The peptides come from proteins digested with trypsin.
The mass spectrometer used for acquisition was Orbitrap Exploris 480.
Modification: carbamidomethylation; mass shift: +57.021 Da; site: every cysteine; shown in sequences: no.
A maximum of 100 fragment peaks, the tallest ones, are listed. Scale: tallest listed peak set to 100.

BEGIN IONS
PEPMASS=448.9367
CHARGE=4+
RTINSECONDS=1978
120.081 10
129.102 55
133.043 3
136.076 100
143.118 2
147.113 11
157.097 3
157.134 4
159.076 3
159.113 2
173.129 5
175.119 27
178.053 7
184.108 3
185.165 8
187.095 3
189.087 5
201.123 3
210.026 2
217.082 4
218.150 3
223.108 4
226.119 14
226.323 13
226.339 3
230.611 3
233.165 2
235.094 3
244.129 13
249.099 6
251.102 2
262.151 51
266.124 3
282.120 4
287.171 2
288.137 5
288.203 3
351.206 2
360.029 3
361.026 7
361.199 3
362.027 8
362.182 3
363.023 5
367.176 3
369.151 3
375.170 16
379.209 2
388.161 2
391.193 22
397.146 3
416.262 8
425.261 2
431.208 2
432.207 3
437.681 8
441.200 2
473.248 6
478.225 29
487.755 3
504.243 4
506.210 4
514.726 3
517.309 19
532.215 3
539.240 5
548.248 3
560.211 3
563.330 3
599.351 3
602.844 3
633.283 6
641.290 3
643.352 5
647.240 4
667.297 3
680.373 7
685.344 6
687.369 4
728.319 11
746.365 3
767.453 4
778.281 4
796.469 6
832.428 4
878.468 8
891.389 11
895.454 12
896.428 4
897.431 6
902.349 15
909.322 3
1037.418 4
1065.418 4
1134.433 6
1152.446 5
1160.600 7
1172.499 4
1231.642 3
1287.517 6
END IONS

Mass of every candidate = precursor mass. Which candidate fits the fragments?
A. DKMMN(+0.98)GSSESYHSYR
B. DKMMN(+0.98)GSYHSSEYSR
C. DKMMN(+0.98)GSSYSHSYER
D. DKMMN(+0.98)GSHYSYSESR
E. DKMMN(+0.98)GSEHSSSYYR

Answer: D

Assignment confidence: 98%
Annotation: 175.119 y1 | 262.151 y2 | 391.193 y3 | 478.225 y4 | 641.290 y5 | 728.319 y6 | 891.389 y7 | 514.726 y8 2+ | 1172.499 y10 | 1287.517 y11 | 244.129 b2 | 375.170 b3 | 506.210 b4 | 902.349 b8 | 1065.418 b9 | 1152.446 b10 | 187.095 y3-H2O 2+ | 230.611 y4-H2O 2+ | 437.681 y7-NH3 2+ | 226.119 b2-H2O | 1134.433 b10-H2O | 1037.418 a9 | 189.087 internal SE-CO | 217.082 internal SE | 223.108 internal YS-CO | 251.102 internal YS | 282.120 internal GSH | 388.161 internal SHY | 397.146 internal N(+0.98)GSH | 136.076 immonium Y